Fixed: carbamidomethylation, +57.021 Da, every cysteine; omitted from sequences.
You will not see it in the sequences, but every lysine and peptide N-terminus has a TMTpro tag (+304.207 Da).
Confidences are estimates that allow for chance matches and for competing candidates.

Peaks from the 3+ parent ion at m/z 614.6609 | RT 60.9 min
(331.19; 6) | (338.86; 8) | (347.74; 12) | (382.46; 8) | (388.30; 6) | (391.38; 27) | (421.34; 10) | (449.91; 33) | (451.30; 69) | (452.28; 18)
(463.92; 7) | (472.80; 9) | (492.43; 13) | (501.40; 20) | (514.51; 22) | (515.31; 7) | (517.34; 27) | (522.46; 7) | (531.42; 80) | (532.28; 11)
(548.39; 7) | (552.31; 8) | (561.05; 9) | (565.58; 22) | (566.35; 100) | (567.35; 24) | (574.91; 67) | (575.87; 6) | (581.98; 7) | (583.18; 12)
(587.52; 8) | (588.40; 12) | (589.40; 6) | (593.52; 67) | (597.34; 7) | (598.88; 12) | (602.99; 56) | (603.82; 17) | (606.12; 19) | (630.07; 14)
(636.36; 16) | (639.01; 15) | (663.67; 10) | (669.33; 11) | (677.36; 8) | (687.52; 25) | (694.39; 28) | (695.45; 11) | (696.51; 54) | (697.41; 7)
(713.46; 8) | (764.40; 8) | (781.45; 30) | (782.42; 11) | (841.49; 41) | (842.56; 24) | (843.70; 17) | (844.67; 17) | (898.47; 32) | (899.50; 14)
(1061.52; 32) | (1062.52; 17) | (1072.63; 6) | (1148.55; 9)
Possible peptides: {"FNFQGYSQDK": "99%"}
Modified residues: only the fixed ones | Molecular formula: C72[13C]14H126N16[15N]4O24 | Monoisotopic mass: 1840.9605 Da | Precursor error: +0.2 ppm | Intensity explained: 63% | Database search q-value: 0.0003 | Protein match: E3 ubiquitin-protein ligase UBR1 (UBR1, Q8IWV7) | Precursor neutral mass: 1840.961 Da | Order taken from the database: F1-F3, Q8-D9
Interpreted peaks: 451.30 [y1]; 694.39 [y3]; 347.74 [y3++]; 781.45 [y4]; 391.38 [y4++]; 472.80 [y5++]; 501.40 [y6++]; 565.58 [y7++]; 713.46 [b3]; 841.49 [b4]; 898.47 [b5]; 449.91 [b5++]; 1061.52 [b6]; 531.42 [b6++]; 1148.55 [b7]; 574.91 [b7++]; 696.51 [b9++]; 677.36 [y3-NH3]; 764.40 [y4-NH3]; 463.92 [y5-H2O++]; 492.43 [y6-H2O++]; 522.46 [b6-H2O++]; 566.35 [y2 or b2]; 639.01 [y8++ or b8++]; 687.52 [b9-H2O++ or y9-NH3++]; 695.45 [y3 M+1]; 782.42 [y4 M+1]; 842.56 [b4 M+1]; 899.50 [b5 M+1]; 1062.52 [b6 M+1]

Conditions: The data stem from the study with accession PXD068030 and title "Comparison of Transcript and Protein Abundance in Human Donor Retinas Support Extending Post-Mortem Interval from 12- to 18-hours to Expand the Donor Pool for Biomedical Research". Sample from Homo sapiens. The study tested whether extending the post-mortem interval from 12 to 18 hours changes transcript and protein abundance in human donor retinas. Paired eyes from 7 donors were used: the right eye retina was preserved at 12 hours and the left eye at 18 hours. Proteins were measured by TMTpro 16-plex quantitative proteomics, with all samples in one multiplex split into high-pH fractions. Conditions of this sample: material: retina (macular punch inferior to fovea); mixed in multiplex: post-mortem interval 12 h and 18 h, 7 donors; fraction: high pH fraction 32% acetonitrile. Enzyme used for proteolysis: trypsin. Fragment spectra were generated by CID and measured on Orbitrap Eclipse. MS2 resolution: low (0.5 m/z tolerance).